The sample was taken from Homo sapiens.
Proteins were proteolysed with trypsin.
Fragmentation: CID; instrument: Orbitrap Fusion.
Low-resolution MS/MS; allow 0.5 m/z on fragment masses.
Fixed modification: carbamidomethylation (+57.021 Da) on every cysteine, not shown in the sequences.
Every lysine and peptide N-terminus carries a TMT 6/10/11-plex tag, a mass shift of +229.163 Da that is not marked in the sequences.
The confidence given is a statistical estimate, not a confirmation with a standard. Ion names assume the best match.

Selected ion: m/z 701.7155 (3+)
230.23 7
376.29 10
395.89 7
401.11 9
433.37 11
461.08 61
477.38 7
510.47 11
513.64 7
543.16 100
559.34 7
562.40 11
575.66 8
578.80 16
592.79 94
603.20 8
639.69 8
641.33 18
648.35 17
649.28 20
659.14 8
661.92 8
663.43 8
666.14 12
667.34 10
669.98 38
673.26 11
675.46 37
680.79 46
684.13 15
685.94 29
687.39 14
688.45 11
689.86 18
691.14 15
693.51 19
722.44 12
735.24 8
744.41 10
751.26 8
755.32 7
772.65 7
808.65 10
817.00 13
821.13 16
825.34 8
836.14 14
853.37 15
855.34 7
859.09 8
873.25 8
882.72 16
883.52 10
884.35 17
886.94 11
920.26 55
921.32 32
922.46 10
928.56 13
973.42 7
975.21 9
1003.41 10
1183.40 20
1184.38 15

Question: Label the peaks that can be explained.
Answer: 376.29 -> y1, 433.37 -> y2, 461.08 -> y6++, 510.47 -> y7++, 543.16 -> b7++, 562.40 -> y3, 592.79 -> b8++, 641.33 -> b9++, 648.35 -> y9++, 722.44 -> y4, 808.65 -> b5, 836.14 -> b12++, 855.34 -> b13-H2O++, 920.26 -> y6, 921.32 -> y6 isotope

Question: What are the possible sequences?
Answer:
* LHQVTFEVPTCEGK, 0.99

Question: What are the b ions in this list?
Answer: b5, b7, b8, b9 and b12.

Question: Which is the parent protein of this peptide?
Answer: Synaptoporin (SYNPR, Q8TBG9), residues 51 to 64.

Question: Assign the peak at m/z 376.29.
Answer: The peak at m/z 376.29 belongs to y1, i.e. the last residue (K), charge 1+.